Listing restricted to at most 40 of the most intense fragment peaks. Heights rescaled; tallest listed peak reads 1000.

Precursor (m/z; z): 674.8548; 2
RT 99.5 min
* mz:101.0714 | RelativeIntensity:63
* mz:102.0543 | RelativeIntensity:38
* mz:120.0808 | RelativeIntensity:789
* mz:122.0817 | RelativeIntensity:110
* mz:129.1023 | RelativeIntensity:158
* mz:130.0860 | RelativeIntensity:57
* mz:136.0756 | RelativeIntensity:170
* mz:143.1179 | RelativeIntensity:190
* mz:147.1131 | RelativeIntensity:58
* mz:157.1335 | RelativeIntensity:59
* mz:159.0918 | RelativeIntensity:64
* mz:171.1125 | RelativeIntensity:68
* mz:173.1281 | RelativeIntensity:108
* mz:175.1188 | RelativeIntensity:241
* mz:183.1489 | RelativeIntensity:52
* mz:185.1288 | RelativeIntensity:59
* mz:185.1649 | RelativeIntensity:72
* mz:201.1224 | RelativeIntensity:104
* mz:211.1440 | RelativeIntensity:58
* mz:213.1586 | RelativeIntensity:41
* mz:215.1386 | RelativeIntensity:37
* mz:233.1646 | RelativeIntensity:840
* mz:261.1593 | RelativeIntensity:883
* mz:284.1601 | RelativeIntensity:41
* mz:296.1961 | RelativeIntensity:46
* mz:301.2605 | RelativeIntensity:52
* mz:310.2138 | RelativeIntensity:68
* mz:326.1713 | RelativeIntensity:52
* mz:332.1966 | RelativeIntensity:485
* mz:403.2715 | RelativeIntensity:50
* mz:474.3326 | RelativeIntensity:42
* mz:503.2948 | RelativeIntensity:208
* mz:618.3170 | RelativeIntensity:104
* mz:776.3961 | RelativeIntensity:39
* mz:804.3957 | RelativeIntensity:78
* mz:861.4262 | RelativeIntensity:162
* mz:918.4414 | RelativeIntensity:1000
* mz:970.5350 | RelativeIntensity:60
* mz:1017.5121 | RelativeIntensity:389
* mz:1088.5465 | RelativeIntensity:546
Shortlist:
#1 FLAVGGWDNTIR, very strong
Molecular formula: C62H93N17O17
Backbone bonds with an ion: 8 of 11
From protein: DNA damage-binding protein 1 (PANT1444_LOCUS1173, A0A7S0DXL6)
Neutral mass: 1347.695 Da
Stretches of unproven order: F1-L2, N9-I11
Explained peaks:
- immonium F, 120.08
- int AV-CO, 143.12
- int LA-CO, 157.13
- immonium W, 159.09
- int AV, 171.11
- y1, 175.12
- int LA, 185.13
- int TI, 215.14
- a2, 233.16
- b2, 261.16
- b3, 332.20
- y4, 503.29
- y5, 618.32
- y6, 804.40
- y7, 861.43
- y8, 918.44
- y9, 1017.51
- y10, 1088.55

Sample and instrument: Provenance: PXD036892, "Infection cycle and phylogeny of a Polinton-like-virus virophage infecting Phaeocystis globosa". The sample: method: Q Exactive HF. For digestion, trypsin was used. For these spectra the fragmentation method was HCD.